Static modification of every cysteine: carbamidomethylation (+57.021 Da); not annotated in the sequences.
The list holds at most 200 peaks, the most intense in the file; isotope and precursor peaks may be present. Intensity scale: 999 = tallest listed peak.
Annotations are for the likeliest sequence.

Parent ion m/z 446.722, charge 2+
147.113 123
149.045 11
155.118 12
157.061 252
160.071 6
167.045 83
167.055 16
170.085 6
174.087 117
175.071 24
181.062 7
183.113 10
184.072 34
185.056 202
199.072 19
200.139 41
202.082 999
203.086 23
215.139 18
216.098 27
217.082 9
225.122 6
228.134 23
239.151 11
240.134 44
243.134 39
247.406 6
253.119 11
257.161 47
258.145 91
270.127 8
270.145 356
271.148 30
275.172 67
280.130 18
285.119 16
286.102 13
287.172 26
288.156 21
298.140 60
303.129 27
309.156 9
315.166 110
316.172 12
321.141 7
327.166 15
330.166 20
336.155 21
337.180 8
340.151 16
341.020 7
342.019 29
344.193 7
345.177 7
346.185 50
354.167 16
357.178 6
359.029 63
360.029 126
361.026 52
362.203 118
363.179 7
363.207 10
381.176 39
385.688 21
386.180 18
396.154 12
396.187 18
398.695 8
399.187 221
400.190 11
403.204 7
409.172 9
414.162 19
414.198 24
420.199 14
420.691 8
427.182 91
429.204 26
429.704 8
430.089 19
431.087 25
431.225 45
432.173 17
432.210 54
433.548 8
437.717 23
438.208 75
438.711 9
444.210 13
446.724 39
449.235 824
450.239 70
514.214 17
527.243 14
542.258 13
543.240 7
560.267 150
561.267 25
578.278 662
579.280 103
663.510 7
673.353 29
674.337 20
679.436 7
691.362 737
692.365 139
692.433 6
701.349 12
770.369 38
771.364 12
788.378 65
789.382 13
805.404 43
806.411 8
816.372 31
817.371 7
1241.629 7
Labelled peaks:
ion	m/z
y1+ +K	147.113
y2+ +Q	275.172
y3+ +S	362.203
y4+ +S	449.235
y4++	225.122
y5+ +E	578.278
y6+ +L	691.362
y6++	346.185
y7+ +N	805.404
y7++	403.204
b2+ +SN	202.082
b3+ +L	315.166
b4+ +E	444.210
y2-H2O+	257.161
y2-NH3+	258.145
y3-H2O+	344.193
y3-NH3+	345.177
y4-H2O+	431.225
y4-NH3+	432.210
y5-H2O+	560.267
y6-H2O+	673.353
y6-NH3+	674.337
y6-H2O++	337.180
y7-NH3+	788.378
b2-H2O+	184.072
b2-NH3+	185.056
b3-NH3+	298.140
b4-NH3+	427.182
b5-NH3+	514.214
a2+	174.087
a3+	287.172
prec-H2O++	437.717
prec-NH3++	438.208
prec++	446.724
int(SS-H2O)	157.061
int(SS)	175.071
int(ES-H2O)	199.072
int(NL-CO)	200.139
int(LE-CO)	215.139
int(SQ)	216.098
int(ES)	217.082
int(NL)	228.134
int(LE)	243.134
int(SSQ-H2O)	285.119
int(SSQ)	303.129
int(LES)	330.166
int(NLE)	357.178
int(ESSQ)	432.173
b2+ iso1	203.086
b3+ iso1	316.172
y3+ iso1	363.207
prec-NH3++ iso1	438.711
y4+ iso1	450.239
y5-H2O+ iso1	561.267
y5+ iso1	579.280
y6+ iso1	692.365
y7-NH3+ iso1	789.382
y7+ iso1	806.411
Best candidate: SNLESSQK (99%)
Modifications: none
Chemical formula: C35H61N11O16
Intensity explained: 78%
Bonds covered: 7 of 7
From protein: Serine-protein kinase ATM (ATM, Q13315)
Residues: 470-477
Measured neutral mass: 891.429 Da
Order taken from the database: none

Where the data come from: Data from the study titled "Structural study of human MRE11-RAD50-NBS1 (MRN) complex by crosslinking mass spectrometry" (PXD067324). Taxon: Homo sapiens. Experimental condition: material: purified recombinant MRN complex with ATM and DNA; strain: Expi293F (expression host); treatment: BS3 crosslinking with 80 bp dsDNA, ATP and ATM; extract: in-gel trypsin digest. Proteins were subjected to digestion with trypsin. Spectra from Orbitrap Exploris 480. Peaks come from MaxQuant's processed lists, in which most multiply charged fragments are given as 1+.